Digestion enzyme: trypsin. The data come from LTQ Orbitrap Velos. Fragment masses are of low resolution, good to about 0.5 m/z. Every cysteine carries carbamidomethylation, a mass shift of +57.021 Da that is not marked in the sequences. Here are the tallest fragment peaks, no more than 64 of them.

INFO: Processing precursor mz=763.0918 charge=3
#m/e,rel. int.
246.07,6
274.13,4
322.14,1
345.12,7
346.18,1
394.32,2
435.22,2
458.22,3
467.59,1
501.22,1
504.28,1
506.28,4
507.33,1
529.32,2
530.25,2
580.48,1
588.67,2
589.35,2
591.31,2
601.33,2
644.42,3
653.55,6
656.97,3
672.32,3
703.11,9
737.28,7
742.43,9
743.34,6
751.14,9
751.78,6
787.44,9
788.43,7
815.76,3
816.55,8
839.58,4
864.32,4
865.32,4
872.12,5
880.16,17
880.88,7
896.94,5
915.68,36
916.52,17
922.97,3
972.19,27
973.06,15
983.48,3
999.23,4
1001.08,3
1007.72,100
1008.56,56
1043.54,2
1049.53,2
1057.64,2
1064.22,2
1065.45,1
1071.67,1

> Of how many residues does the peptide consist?
Residues: 20.

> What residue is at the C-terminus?
The residue is arginine (R).

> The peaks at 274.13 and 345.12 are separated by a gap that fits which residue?
The step is 70.99; alanine (A) has residue mass 71.04 and matches it.

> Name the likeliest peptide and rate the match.
CIALAQLLVEQNFPAIAIHR(+10), high, 99%

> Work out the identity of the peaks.
a2 at 246.07, b2 at 274.13, b3 at 345.12, y7++ at 394.32, b4 at 458.22, y4 at 506.28, y4 M+1 at 507.33, b5 at 529.32, y5-H2O at 601.33, y11++ at 653.55, y12++ at 703.11, b13++ at 751.14, y7 at 787.44, y15++ at 880.16, y16++ at 915.68, y17++ at 972.19, y18++ at 1007.72, y19++ at 1064.22

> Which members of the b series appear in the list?
b2, b3, b4, b5 and b13.